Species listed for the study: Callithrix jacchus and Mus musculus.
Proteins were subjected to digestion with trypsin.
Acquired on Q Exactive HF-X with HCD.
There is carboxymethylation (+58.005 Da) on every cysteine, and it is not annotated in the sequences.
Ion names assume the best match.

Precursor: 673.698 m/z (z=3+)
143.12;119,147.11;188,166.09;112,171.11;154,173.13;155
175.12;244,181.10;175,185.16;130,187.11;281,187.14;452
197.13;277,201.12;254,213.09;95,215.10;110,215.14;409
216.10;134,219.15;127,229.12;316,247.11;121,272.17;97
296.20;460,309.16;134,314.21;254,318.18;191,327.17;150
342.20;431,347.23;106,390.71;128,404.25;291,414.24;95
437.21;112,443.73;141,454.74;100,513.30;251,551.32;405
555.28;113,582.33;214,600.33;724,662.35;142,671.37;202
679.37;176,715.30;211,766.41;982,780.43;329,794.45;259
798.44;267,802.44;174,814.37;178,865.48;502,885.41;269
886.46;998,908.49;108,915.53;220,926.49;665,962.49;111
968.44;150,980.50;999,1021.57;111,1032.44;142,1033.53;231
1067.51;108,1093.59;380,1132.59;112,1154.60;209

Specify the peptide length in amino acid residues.
19 residues.

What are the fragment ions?
147.11 → y1
347.23 → y3
404.25 → y4
551.32 → y5
679.37 → y6
766.41 → y7
865.48 → y8
980.50 → y9
1093.59 → y10
513.30 → b5
600.33 → b6
798.44 → b8
926.49 → b9
1154.60 → b11
662.35 → y6-NH3
962.49 → y9-H2O
582.33 → b6-H2O
780.43 → b8-H2O
390.71 → b8-H2O++
908.49 → b9-H2O
454.74 → b9-H2O++
1021.57 → b10-H2O
143.12 → int. LG-CO
171.11 → int. LG
173.13 → int. SL-CO
187.11 → int. VS
201.12 → int. SL
215.10 → int. DV
216.10 → int. SQ
229.12 → int. ID
309.16 → int. PTQ-H2O
327.17 → int. PTQ
555.28 → int. PTQID

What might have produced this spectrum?
KLGDVSPTQIDVSQFGSLK
Chance of being right: 0.99
Likely interfering peptide: TLVM(ox)AVYDFDR/2 at m/z 673.32, with y1 175.12, b2 215.14, b3 314.21, y3 437.21, y5 715.30, y6 814.37, y7 885.41, y8 1032.44